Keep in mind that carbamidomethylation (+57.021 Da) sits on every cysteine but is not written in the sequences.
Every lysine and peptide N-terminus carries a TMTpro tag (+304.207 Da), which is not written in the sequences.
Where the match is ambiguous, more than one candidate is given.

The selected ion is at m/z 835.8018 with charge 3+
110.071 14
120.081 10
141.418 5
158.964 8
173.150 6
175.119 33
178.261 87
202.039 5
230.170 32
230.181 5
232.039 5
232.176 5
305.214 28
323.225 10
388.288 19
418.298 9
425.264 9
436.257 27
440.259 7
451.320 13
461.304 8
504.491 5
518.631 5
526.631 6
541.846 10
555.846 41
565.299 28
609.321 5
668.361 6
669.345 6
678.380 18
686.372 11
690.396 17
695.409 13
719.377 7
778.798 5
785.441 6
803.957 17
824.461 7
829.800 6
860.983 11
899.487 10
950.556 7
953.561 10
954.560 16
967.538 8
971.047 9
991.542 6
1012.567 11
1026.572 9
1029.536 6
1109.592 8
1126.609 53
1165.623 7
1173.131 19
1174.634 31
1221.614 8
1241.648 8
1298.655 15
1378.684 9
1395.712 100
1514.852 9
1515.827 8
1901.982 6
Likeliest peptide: MELKPGDNLNVNFHLR (confident, 99%)
PTMs: only the fixed ones | Error: +0.7 ppm | Share of listed intensity explained: 55% | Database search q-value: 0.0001 | Observed mass: 2504.384 Da
Peak labels:
| m/z | ion |
|---|---|
| 110.07 | Imm-H |
| 120.08 | Imm-F |
| 175.12 | y1 |
| 305.21 | tag ion |
| 425.26 | y3 |
| 436.26 | b1 |
| 555.85 | b4++ |
| 565.30 | b2 |
| 669.35 | y5-NH3 |
| 678.38 | b3 |
| 686.37 | y5 |
| 690.40 | b7++ |
| 785.44 | y6 |
| 803.96 | b9++ |
| 829.80 | p-H2O+++ |
| 860.98 | b10++ |
| 899.49 | y7 |
| 967.54 | b12++ |
| 971.05 | y14++ |
| 1012.57 | y8 |
| 1026.57 | y15-H2O++ |
| 1109.59 | b14++ |
| 1126.61 | y9 |
| 1241.65 | y10 |
| 1298.66 | y11 |
| 1378.68 | y12-NH3 |
| 1395.71 | y12 |

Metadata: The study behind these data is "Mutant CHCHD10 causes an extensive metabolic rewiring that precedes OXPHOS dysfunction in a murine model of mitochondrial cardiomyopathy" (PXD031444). The biological material was derived from Mus musculus. The enzyme used for digestion was trypsin. Fragmentation: HCD; instrument: Orbitrap Fusion Lumos.